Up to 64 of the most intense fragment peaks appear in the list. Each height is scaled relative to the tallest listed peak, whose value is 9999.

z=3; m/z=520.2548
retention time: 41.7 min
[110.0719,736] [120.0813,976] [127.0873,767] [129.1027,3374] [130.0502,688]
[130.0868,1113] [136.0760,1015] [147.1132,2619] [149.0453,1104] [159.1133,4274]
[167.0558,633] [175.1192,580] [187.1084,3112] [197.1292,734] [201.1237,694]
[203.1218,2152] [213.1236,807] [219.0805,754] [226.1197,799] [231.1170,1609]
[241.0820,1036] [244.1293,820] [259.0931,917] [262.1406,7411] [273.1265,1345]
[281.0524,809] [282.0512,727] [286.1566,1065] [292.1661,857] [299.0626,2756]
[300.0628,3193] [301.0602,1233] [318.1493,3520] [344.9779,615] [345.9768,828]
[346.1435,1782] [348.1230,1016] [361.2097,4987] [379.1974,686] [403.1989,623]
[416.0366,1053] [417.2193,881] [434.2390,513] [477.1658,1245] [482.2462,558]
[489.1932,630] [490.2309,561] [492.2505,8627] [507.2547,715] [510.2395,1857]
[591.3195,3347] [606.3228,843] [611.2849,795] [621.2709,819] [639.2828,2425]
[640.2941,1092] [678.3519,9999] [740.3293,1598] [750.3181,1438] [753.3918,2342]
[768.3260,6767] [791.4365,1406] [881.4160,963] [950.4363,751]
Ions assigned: y1-H2O+ at 129.10 | y1-NH3+ at 130.09 | imm(Y) at 136.08 | y1+ at 147.11 | int SV-CO at 159.11 | int SV at 187.11 | int IS at 201.12 | int VM-CO at 203.12 | int SM at 219.08 | int VM at 231.12 | int EE-H2O at 241.08 | y2-H2O+ at 244.13 | int EE at 259.09 | y2+ at 262.14 | b2+ at 292.17 | int SVM at 318.15 | int MVD at 346.14 | int SME at 348.12 | y3+ at 361.21 | b3+ at 379.20 | int SVMV at 417.22 | int SMEE at 477.17 | a4+ at 482.25 | y4+ at 492.25 | b4+ at 510.24 | y5+ at 591.32 | a5+ at 611.28 | b5-H2O+ at 621.27 | b5+ at 639.28 | y6+ at 678.35 | a6+ at 740.33 | b6-H2O+ at 750.32 | b6+ at 768.33 | y7+ at 791.44 | b7+ at 881.42 | b8-H2O+ at 950.44
Match: KYSMEEISVMVDK
Estimated confidence: 0.99
Alternatives: n/a
Modified residues: none | Precursor mass error: +0.5 ppm | Share of listed intensity explained: 75% | Source protein: Protein-lysine N-methyltransferase EFM5 (EFM5, A0A9N8RAT5) | Organism: Gibberella zeae | Residues the ladder does not order: K1-Y2

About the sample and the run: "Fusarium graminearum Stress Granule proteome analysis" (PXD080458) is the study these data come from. Material from Fusarium graminearum was analysed. The sample: extract: stress granule-enriched fraction. The digest was prepared with trypsin. Mass spectrometer used: Q Exactive.